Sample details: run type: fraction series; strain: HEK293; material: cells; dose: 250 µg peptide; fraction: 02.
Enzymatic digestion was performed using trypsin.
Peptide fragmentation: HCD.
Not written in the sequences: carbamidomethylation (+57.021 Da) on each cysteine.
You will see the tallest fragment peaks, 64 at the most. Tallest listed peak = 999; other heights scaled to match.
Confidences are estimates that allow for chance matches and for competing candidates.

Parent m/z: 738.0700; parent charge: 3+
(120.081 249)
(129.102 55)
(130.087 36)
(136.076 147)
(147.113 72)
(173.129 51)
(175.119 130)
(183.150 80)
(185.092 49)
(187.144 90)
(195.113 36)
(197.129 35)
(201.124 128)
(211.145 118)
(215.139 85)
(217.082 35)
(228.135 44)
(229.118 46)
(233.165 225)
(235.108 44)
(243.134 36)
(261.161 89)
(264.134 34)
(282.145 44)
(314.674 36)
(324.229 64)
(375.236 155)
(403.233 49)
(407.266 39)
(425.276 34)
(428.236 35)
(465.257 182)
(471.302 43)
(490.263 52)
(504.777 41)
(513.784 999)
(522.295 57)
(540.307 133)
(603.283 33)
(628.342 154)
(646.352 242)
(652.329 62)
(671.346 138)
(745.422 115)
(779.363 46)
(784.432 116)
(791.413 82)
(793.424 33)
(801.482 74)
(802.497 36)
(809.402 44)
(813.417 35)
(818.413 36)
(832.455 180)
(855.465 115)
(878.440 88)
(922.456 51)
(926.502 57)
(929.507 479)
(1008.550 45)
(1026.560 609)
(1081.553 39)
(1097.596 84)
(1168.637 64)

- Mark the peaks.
  175.119 y1 +R; 375.236 y3 +IS; 490.263 y4 +D; 646.352 y6 +GV; 745.422 y7 +V; 832.455 y8 +S; 929.507 y9 +P; 465.257 y9^2; 1026.560 y10 +P; 513.784 y10^2; 1097.596 y11 +A; 1168.637 y12 +A; 261.161 b2 +FL; 471.302 b4 +PL; 628.342 y6-18; 314.674 y6-18^2; 1008.550 y10-18; 504.777 y10-18^2; 233.165 a2; 173.129 internal IS-28; 183.150 internal LP-28; 185.092 internal PS; 187.144 internal IT-28; 195.113 internal PP; 197.129 internal IT-18; 201.124 internal IS; 211.145 internal LP; 215.139 internal IT; 217.082 internal TD; 229.118 internal DI; 264.134 internal PPS-18; 282.145 internal PPS; 324.229 internal LPL; 425.276 internal PLIT; 540.307 internal PLITD; 671.346 internal PLITDM; 120.081 immonium F

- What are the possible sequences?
  FLPLITDMLAAPPSVGVDISR (firm, 99%)

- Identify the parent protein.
  Katanin p80 WD40 repeat-containing subunit B1 (KATNB1, Q9BVA0), residues 589 to 609.